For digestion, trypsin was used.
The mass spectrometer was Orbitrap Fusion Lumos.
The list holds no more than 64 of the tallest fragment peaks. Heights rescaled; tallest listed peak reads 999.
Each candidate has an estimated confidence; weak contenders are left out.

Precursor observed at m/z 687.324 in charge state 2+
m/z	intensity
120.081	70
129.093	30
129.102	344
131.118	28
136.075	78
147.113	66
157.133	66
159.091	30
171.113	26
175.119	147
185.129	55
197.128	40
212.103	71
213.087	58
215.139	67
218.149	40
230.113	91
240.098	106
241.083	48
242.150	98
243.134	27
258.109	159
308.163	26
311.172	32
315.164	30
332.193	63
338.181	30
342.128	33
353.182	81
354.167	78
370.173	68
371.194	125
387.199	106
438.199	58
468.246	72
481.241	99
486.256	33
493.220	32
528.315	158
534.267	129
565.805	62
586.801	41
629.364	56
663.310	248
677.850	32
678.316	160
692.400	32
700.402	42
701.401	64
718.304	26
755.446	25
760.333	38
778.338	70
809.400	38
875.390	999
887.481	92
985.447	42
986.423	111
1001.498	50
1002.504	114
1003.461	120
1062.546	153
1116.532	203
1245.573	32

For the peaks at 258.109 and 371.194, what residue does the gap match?
The interval measures 113.085 and matches leucine or isoleucine (L/I), residue mass 113.084.

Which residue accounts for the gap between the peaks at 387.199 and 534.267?
Gap 147.068: phenylalanine (F), residue mass 147.068.

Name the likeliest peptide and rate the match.
#1 QELQPDEFPDR - 99%

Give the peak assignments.
120.081	imm. F
175.119	y1
213.087	int. PD
230.113	a2
240.098	b2-H2O
241.083	b2-NH3
242.150	int. LQ
258.109	b2
342.128	int. PDE
353.182	b3-H2O
354.167	b3-NH3
370.173	y3-NH3
371.194	b3
387.199	y3
438.199	y7++
468.246	int. ELQP
481.241	b4-H2O
493.220	y8-H2O++
534.267	y4
663.310	y5
678.316	parent-H2O++
760.333	y6-H2O
778.338	y6
875.390	y7
985.447	y8-H2O
986.423	y8-NH3
1116.532	y9
1245.573	y10
Looks chimeric with: ELKDWATPVNAK (2+, m/z 686.37): y1 147.113, y2 218.149, b2 243.134, y3 332.193, b4 486.256, y5 528.315, y6 629.364, y7 700.402